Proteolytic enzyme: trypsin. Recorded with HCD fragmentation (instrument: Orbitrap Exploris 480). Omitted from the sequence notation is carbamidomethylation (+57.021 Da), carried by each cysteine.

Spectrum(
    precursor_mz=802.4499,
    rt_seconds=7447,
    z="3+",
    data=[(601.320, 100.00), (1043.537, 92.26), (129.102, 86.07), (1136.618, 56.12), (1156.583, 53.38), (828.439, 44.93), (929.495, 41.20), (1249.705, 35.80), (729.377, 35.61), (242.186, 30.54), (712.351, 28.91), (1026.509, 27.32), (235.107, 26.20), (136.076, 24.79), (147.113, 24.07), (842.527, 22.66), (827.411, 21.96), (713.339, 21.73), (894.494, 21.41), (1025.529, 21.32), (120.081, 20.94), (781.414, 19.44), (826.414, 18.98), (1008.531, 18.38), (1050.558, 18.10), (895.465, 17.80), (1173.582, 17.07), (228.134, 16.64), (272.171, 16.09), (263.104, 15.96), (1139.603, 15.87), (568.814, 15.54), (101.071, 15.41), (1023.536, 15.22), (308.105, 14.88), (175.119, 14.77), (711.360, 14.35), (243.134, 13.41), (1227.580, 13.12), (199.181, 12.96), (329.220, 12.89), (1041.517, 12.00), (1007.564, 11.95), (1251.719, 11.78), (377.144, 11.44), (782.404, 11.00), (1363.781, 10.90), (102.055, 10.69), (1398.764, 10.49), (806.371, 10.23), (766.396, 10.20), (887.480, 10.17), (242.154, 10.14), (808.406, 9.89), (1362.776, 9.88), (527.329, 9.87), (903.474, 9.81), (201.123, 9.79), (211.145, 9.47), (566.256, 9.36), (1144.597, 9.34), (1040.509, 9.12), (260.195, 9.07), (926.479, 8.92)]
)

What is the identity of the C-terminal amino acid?
Residue: lysine (K).

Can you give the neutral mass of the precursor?
With 1.00728 as the proton mass, (m/z − 1.00728) × 3 = 2404.328 Da.

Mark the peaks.
147.113 y1 +K | 601.320 y5 | 729.377 y6 +Q | 828.439 y7 +V | 929.495 y8 +T | 1043.537 y9 +N | 242.186 b2 +IK | 329.220 b3 +S | 781.414 b7 | 894.494 b8 +I | 1136.618 b10 +LE | 568.814 b10 2+ | 1249.705 b11 +I | 129.102 y1-H2O | 711.360 y6-H2O | 712.351 y6-NH3 | 1025.529 y9-H2O | 1026.509 y9-NH3 | 1139.603 y10-NH3 | 201.123 TV internal | 228.134 LN internal | 243.134 EI internal | 101.071 imm Q | 102.055 imm E

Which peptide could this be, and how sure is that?
IKSPPEEILEILNTVQPDLEK
Confidence in the match: 0.90
Also possible: -

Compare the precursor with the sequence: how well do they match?
Error +7.4 ppm vs. calculated m/z 802.4440.

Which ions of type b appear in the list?
b2, b3, b7, b8, b10 and b11.

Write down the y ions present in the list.
y1, y5, y6, y7, y8 and y9.